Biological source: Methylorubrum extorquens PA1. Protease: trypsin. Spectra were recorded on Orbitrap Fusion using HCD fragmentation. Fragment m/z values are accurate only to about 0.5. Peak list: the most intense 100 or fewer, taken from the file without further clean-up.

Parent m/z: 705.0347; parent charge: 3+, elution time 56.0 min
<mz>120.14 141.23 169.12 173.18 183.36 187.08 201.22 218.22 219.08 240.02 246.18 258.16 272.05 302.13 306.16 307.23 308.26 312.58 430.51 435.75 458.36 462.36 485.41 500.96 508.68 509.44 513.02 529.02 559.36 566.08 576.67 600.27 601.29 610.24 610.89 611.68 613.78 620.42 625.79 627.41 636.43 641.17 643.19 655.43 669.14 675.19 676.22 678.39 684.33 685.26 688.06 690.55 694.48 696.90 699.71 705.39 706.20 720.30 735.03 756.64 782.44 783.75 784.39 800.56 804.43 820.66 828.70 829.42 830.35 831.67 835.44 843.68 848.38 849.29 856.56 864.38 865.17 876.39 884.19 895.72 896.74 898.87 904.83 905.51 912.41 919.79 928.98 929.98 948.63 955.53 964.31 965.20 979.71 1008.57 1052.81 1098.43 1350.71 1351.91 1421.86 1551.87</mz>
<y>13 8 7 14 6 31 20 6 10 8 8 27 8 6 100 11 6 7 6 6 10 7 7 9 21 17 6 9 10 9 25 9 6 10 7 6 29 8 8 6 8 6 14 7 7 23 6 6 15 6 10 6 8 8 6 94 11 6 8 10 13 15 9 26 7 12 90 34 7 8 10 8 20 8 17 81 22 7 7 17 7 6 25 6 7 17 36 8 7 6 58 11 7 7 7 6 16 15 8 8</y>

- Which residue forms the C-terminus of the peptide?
  R, arginine.

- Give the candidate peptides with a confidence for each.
  GEAEAGSYVLHRPLVIDMR (prob. 99%)

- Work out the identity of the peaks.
  b2-18 (169.12); b2 (187.08); b3-18 (240.02); b3 (258.16); y2 (306.16); b5 (458.36); y15^3+ (576.67); y17^3+ (643.19); y11^2+ (675.19); b13^2+ (684.33); y12^2+ (756.64); y14^2+ (828.70); y7 (843.68); b9 or y15^2+ (864.38); b17-18^2+ (895.72); b17^2+ (904.83); y16^2+ (928.98); y17^2+ (964.31)

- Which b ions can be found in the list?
  b2, b3, b5, b13 and b17.